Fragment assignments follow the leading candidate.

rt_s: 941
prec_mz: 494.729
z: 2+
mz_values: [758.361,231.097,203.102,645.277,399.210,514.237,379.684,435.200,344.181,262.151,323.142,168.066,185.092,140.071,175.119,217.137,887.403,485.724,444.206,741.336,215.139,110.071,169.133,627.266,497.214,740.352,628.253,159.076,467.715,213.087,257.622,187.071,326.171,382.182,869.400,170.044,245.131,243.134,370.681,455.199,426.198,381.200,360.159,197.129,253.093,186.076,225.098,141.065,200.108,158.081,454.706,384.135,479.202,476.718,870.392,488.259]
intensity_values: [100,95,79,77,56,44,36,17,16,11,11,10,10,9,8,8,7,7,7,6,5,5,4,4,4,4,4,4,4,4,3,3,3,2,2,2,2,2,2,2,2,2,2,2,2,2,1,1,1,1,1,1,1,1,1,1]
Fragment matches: 758.36 -> y6, 231.10 -> b2, 203.10 -> a2, 645.28 -> y5, 399.21 -> y3, 514.24 -> y4, 379.68 -> y6(2+), 435.20 -> y7-18(2+), 344.18 -> b3, 262.15 -> y2, 323.14 -> y5(2+), 175.12 -> y1, 217.14 -> internal LM-28, 887.40 -> y7, 485.72 -> parent-18(2+), 444.21 -> y7(2+), 741.34 -> y6-17, 215.14 -> internal EL-28, 110.07 -> imm. H, 627.27 -> y5-18, 497.21 -> y4-17, 740.35 -> y6-18, 628.25 -> y5-17, 213.09 -> b2-18, 257.62 -> y4(2+), 326.17 -> b3-18, 382.18 -> y3-17, 869.40 -> y7-18, 245.13 -> internal LM, 243.13 -> internal EL, 370.68 -> y6-18(2+), 381.20 -> y3-18, 360.16 -> internal LMD, 253.09 -> internal DH, 225.10 -> internal HS, 384.14 -> internal MDH
Call: TELMDHSR 99%
Formula: C39H65N13O15S; Monoisotopic mass: 987.4444 Da

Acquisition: Sample details: run type: standard. Fragmentation used: HCD. Sample: chemically synthesised peptides.